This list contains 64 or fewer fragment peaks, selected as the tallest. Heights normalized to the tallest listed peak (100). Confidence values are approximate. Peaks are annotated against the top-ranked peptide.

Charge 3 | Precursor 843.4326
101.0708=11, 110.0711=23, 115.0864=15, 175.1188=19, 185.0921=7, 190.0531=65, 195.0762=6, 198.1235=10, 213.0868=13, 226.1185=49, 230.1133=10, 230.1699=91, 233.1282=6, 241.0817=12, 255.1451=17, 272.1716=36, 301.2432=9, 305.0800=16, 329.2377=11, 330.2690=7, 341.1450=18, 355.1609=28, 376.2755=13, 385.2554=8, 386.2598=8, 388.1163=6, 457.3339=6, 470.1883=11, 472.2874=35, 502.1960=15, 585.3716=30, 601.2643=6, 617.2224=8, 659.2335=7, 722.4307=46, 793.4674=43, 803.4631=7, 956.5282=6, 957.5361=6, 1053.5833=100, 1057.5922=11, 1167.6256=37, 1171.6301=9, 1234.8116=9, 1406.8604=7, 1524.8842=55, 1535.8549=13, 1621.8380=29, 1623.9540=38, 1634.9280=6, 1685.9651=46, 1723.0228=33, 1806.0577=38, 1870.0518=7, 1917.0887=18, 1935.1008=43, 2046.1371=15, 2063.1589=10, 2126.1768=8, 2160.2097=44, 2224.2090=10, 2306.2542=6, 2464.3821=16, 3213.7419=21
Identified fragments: y1 at 175.1188; y2 at 272.1716; y3 at 385.2554; y4 at 472.2874; y5 at 585.3716; y6 at 722.4307; y7 at 793.4674; y8 at 956.5282; y9 at 1053.5833; y10 at 1167.6256; y11 at 1524.8842; y12 at 1623.9540; y13 at 1723.0228; y14 at 1870.0518; y17 at 2224.2090; b1 at 190.0531; b2 at 305.0800; b5 at 659.2335; y2-NH3 at 255.1451; y14-CH4SO at 1806.0577; y15-CH4SO at 1935.1008; y16-CH4SO at 2063.1589; y17-CH4SO at 2160.2097; b2-CH4SO at 241.0817; int(DP-CO) at 185.0921; int(PQ-CO) at 198.1235; int(DP) at 213.0868; int(PQ) at 226.1185; int(DPQ) at 341.1450; int(PQE) at 355.1609; int(VK(tmt)) at 457.3339; int(DPQE) at 470.1883; int(PQEM(ox)) at 502.1960; int(PQEM(ox)V) at 601.2643; imm. Q at 101.0708; imm. H at 110.0711; cleaved tag at 230.1699; y8 iso1 at 957.5361
Assignment: (ac)-M(ox)DPQEM(ox)VVK(tmt)NPYAHISIPR
Conf.: firm
Mods: acetylation on the N-terminus, oxidation on M1, oxidation on M6 and a TMT 6/10/11-plex tag on K9; Elemental formula: C108[13C]4H179N28[15N]O33S2; Calculated monoisotopic mass: 2527.2766 Da; Backbone bonds with an ion: 16 of 18; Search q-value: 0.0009; Protein's organism: Homo sapiens; Observed mass: 2527.276 Da; Stretches of unproven order: P3-E5

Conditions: Species: Homo sapiens. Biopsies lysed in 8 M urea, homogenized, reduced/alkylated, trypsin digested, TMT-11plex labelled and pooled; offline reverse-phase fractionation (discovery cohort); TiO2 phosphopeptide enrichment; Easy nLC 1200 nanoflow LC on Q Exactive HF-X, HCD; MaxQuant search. Proteolysis was carried out with trypsin. Acquired on Q Exactive HF-X. Multiply charged fragments may be listed at their singly charged m/z, since the data were charge-deconvoluted.